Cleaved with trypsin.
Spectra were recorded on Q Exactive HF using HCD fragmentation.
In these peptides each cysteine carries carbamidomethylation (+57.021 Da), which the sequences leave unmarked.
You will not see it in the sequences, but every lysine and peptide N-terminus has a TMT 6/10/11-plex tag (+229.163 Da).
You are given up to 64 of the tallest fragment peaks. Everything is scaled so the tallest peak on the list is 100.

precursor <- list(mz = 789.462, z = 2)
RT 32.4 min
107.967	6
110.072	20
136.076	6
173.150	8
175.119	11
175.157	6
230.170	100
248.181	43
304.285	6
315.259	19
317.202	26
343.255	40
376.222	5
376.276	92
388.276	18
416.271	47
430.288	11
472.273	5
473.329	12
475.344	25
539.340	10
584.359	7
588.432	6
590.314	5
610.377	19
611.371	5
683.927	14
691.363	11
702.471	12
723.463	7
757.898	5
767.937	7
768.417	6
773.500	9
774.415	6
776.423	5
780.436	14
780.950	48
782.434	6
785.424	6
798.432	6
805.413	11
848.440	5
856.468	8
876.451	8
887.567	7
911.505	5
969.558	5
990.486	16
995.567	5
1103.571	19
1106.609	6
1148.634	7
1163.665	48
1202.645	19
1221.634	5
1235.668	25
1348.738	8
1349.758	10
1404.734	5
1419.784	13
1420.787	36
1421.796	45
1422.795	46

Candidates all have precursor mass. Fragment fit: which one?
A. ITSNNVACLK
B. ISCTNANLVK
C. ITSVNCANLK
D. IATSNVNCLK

B

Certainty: firm
Ions assigned:
| m/z | ion |
|---|---|
| 376.276 | y1 |
| 475.344 | y2 |
| 588.432 | y3 |
| 702.471 | y4 |
| 773.500 | y5 |
| 887.567 | y6 |
| 1148.634 | y8 |
| 1235.668 | y9 |
| 343.255 | b1 |
| 430.288 | b2 |
| 590.314 | b3 |
| 691.363 | b4 |
| 805.413 | b5 |
| 876.451 | b6 |
| 990.486 | b7 |
| 1103.571 | b8 |
| 1202.645 | b9 |
| 315.259 | a1 |
| 780.950 | prec-17(2+) |
| 230.170 | intact tag |